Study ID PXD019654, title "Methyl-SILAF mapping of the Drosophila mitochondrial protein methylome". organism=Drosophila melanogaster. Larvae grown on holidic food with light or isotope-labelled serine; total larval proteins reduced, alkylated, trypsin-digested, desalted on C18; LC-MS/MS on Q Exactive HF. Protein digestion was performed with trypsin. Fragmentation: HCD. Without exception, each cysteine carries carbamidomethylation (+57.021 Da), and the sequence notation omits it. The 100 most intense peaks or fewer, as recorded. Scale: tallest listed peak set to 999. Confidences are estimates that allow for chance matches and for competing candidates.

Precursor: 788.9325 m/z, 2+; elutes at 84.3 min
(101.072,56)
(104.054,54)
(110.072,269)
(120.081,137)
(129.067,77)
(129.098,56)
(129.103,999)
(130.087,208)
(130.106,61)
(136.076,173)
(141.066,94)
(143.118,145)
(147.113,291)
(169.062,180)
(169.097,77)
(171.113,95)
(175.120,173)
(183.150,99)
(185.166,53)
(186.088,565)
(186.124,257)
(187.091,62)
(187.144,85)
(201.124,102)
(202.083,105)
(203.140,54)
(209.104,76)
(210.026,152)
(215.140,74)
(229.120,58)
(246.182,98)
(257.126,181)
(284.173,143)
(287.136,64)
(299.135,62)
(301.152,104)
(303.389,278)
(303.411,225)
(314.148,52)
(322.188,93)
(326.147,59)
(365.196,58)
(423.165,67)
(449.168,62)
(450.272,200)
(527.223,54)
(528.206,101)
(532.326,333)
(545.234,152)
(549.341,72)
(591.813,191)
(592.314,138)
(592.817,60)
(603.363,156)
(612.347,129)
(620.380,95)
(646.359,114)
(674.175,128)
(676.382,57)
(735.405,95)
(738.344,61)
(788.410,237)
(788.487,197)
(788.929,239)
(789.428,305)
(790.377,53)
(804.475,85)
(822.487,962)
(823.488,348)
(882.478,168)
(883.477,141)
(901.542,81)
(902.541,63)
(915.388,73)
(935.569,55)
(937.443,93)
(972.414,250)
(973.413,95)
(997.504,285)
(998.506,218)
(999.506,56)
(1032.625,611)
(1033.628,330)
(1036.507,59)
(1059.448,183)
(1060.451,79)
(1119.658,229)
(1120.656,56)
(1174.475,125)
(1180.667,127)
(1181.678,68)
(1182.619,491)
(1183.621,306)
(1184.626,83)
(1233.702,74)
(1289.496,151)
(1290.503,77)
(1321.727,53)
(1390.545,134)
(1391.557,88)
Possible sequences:
* ANASNSPIPLGSLAHK, very high
PTMs: none; Elemental formula: C68H113N21O22; Theoretical neutral mass: 1575.8369 Da; Bonds covered: 10 of 15; Order not fixed by the main ion series: A1-N2, P9-L10, G11-A14
Peak identities: Imm-H 110.072, y1-H2O+ 129.103, y1-NH3+ 130.087, y1-H2O+ iso1 130.106, y1+ 147.113, b2-NH3+ 169.062, b2+ 186.088, b2+ iso1 187.091, b3+ 257.126, y2+ 284.173, internal NSP 299.135, internal LAH 322.188, b4-H2O+ 326.147, b6-H2O+ 527.223, b6-NH3+ 528.206, b6+ 545.234, y6+ 612.347, b8-NH3+ 738.344, precursor++ 788.929, precursor++ iso1 789.428, y8-H2O+ 804.475, y8+ 822.487, y8+ iso1 823.488, y9+ 935.569, y10+ 1032.625, y10+ iso1 1033.628, y11+ 1119.658, y11+ iso1 1120.656, y12+ 1233.702